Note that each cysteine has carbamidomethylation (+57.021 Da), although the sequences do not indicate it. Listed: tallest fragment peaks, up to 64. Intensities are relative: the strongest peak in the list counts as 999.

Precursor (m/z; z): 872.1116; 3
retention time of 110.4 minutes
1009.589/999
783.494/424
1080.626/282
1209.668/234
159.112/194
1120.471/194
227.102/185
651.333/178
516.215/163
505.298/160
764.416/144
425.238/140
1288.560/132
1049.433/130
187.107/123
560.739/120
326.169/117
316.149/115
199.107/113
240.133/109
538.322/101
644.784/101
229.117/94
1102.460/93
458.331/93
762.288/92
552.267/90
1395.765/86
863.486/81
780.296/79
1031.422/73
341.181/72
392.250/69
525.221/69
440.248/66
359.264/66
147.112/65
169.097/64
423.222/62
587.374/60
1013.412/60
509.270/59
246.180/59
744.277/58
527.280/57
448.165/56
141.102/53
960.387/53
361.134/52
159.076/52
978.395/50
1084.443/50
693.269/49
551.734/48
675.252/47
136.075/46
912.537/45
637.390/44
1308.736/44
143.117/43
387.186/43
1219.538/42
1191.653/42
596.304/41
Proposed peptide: ASSDSGSTSPTAAVSVEAPEPVEVIVK
Reliability: very strong, 99%
Lower-ranked matches: n/a
Modified residues: none
Molecular formula: C111H184N28O44
Calculated monoisotopic mass: 2613.3021 Da
Error: +4.1 ppm
Intensity explained: 83%
Cleavages seen: 20 of 26
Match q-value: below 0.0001
Precursor neutral mass: 2613.313 Da
Order not shown by the fragments: A1-S2, S3-D4, G6-T8, P10-T11, P21-V22
Peaks accounted for:
1009.589/999 (y9+)
783.494/424 (y7+)
1080.626/282 (y10+)
1209.668/234 (y11+)
159.112/194 (internal VS-CO)
1120.471/194 (b13+)
227.102/185 (internal PE)
651.333/178 (internal PEPVEV)
516.215/163 (?)
505.298/160 (y9++)
764.416/144 (?)
425.238/140 (internal PVEV)
1288.560/132 (b15-H2O+)
1049.433/130 (b12+)
187.107/123 (internal VS)
560.739/120 (?)
326.169/117 (internal EPV)
316.149/115 (internal SVE)
199.107/113 (internal PT)
240.133/109 (?)
538.322/101 (internal PVEVI)
644.784/101 (?)
229.117/94 (internal VE)
1102.460/93 (b13-H2O+)
458.331/93 (y4+)
762.288/92 (b9-H2O+)
552.267/90 (internal PEPVE)
1395.765/86 (y13+)
863.486/81 (?)
780.296/79 (b9+)
1031.422/73 (b12-H2O+)
341.181/72 (internal PTAA)
392.250/69 (y7++)
525.221/69 (?)
440.248/66 (internal PTAAV)
359.264/66 (y3+)
147.112/65 (y1+)
169.097/64 (internal AP)
423.222/62 (internal PEPV)
587.374/60 (y5+)
1013.412/60 (?)
509.270/59 (?)
246.180/59 (y2+)
744.277/58 (?)
527.280/57 (internal PTAAVS)
448.165/56 (b5+)
141.102/53 (internal AP-CO)
960.387/53 (b11-H2O+)
361.134/52 (b4+)
159.076/52 (b2+)
978.395/50 (b11+)
1084.443/50 (?)
693.269/49 (b8+)
551.734/48 (?)
675.252/47 (b8-H2O+)
136.075/46 (?)
912.537/45 (y8+)
637.390/44 (internal PVEVIV)
1308.736/44 (y12+)
143.117/43 (?)
387.186/43 (internal TSPT)
1219.538/42 (b14+)
1191.653/42 (y11-H2O+)
596.304/41 (?)

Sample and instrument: Experimental condition: organism: Arabidopsis thaliana; strain: Col-0; material: purified chloroplasts from rosette leaves; time: about 9 weeks after sowing; medium: potting mix, short day (10 h light); extract: PreOmics iST lysis, S-trap tryptic digest. The sample was digested using trypsin. Tandem mass spectra were obtained on Q Exactive HF by means of HCD fragmentation.